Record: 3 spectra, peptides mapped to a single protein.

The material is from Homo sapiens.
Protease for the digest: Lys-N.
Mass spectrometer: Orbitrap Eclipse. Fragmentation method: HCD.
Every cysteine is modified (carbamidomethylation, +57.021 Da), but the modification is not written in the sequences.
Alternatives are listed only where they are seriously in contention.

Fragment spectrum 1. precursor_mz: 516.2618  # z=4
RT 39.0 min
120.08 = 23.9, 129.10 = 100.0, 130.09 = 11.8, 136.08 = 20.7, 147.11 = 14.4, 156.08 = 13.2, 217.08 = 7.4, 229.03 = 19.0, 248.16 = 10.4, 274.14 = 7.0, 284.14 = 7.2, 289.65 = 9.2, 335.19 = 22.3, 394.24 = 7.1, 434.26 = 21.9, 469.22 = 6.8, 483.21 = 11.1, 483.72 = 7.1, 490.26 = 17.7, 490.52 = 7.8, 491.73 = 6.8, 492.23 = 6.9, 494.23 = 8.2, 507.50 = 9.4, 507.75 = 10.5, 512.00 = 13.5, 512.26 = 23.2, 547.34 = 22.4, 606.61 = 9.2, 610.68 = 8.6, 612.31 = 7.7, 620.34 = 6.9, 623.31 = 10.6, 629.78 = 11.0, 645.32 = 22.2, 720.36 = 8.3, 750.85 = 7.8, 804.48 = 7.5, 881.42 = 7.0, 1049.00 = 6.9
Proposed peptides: {"KVEEHEETFEEKLVSTK": "secure"}
Identified fragments:
129.10	y_1-H2O
120.08	imm F
512.26	precursor-NH3(4+) iso1
547.34	y_5
335.19	y_3
645.32	y_16(3+)
434.26	y_4
147.11	y_1
512.00	precursor-NH3(4+)
130.09	y_1-NH3
483.21	b_8-NH3(2+)
629.78	b_10(2+)
623.31	b_5
248.16	y_2
720.36	y_12(2+)
804.48	y_7
469.22	b_4-NH3

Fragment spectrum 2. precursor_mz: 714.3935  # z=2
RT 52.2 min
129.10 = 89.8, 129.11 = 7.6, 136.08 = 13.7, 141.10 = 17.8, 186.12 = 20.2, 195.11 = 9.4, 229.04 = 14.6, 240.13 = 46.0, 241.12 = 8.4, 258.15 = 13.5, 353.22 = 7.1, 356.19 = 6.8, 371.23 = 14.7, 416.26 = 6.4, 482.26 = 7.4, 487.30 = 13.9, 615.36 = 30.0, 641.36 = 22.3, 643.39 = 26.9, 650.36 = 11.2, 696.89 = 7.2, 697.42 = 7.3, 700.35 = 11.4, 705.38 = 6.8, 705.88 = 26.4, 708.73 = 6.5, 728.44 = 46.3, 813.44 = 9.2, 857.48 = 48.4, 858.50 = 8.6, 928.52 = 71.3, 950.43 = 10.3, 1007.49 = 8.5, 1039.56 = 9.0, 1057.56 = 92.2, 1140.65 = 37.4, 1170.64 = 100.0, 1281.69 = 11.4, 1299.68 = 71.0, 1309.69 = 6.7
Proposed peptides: {"KEIEAEIQALRQ": "secure"}
Identified fragments:
1170.64	y_10
1057.56	y_9
928.52	y_8
1299.68	y_11
857.48	y_7
728.44	y_6
240.13	b_2-H2O
615.36	y_5
705.88	precursor-NH3(2+)
641.36	b_11(2+)
371.23	b_3
487.30	y_4
258.15	b_2
700.35	b_6
1281.69	y_11-H2O
813.44	b_7
1039.56	y_9-H2O
241.12	b_2-NH3
129.11	imm R
482.26	b_4-H2O
353.22	b_3-H2O
705.38	precursor-H2O(2+)
416.26	y_3

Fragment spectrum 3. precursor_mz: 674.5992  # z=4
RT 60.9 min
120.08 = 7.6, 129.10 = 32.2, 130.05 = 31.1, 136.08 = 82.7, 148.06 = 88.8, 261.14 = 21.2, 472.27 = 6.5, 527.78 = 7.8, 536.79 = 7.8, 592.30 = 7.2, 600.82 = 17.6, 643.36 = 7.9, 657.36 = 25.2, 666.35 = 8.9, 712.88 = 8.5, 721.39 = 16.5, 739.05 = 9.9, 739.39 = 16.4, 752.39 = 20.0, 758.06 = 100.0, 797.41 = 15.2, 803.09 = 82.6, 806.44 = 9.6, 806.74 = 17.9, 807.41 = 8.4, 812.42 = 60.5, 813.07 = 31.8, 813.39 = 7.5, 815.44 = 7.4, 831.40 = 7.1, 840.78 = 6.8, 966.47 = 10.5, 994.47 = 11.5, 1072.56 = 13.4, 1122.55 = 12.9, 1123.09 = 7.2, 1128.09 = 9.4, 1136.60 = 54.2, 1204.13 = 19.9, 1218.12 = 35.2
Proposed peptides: {"KLSRSNEKEQLQGLNDRFAGYIE": "secure"}
Identified fragments:
758.06	b_20(3+)
148.06	y_1
136.08	imm Y
812.42	y_14(2+)
1136.60	b_20(2+)
1218.12	b_21(2+)
130.05	y_1-H2O
657.36	b_11(2+)
261.14	y_2
600.82	b_10(2+)
721.39	b_12(2+)
739.39	y_13-H2O(2+)
1072.56	b_9
739.05	b_19(3+)
806.44	b_14(2+)
1128.09	b_20-NH3(2+)
666.35	b_17(3+)
712.88	b_12-NH3(2+)
536.79	b_9(2+)
527.78	b_9-H2O(2+)
120.08	imm F
815.44	b_7
592.30	b_10-NH3(2+)
472.27	b_8(2+)

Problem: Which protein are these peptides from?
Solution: Neurofilament medium polypeptide (NEFM, P07197).

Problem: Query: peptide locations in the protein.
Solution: KLSRSNEKEQLQGLNDRFAGYIE (95-117), KEIEAEIQALRQ (127-138), KVEEHEETFEEKLVSTK (882-898).

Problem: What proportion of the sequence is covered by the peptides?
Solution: Sequence coverage: 52/916 residues, 6%.